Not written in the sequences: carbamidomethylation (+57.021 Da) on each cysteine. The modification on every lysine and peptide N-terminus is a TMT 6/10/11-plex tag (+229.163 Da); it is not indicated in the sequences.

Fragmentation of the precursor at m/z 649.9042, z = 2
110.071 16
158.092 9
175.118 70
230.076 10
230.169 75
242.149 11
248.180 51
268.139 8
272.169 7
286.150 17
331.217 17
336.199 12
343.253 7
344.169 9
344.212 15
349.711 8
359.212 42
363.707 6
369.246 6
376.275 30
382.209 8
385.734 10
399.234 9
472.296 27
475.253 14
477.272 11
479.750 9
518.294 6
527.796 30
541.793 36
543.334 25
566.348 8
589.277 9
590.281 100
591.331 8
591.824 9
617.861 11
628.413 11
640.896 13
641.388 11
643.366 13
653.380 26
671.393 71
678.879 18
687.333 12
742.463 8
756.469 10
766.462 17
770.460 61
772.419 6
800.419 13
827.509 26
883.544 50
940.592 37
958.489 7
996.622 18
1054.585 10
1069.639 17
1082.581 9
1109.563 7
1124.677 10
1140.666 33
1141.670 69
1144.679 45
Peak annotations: 230.17: cleaved tag, 671.39: b4, 175.12: y1, 770.46: b5, 883.54: b6, 359.21: b1, 940.59: y8, 472.30: b2, 827.51: y7, 653.38: b4-H2O, 543.33: b3, 996.62: b7, 286.15: y2-NH3, 331.22: a1, 640.90: precursor-H2O^2+, 628.41: y5, 242.15: internal-LQ, 641.39: precursor-NH3^2+, 1124.68: b8, 756.47: y6, 158.09: y1-NH3, 399.23: y3-NH3, 742.46: a5
Best match: ELAQVLLQR
P(correct): 99%
Competing matches: -
Modified residues: only the fixed ones
Formula: C55[13C]4H104N15[15N]O16
Precursor error: +1.4 ppm
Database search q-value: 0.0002
Source protein: Methylmalonic aciduria type A homolog, mitochondrial (Mmaa, Q8C7H1)
Taxon: Mus musculus
Measured neutral mass: 1297.794 Da
Stretches of unproven order: none

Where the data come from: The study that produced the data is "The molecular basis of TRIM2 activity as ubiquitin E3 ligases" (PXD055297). The study covers Homo sapiens and Mus musculus. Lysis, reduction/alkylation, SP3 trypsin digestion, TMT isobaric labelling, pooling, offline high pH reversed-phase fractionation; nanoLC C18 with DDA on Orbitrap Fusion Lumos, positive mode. Recorded for this sample: method: TMT isobaric labelling, high pH reversed-phase fractionation, nanoLC-MS/MS DDA; fraction: fraction 3. Cleavage enzyme: trypsin. The spectra were recorded with HCD fragmentation.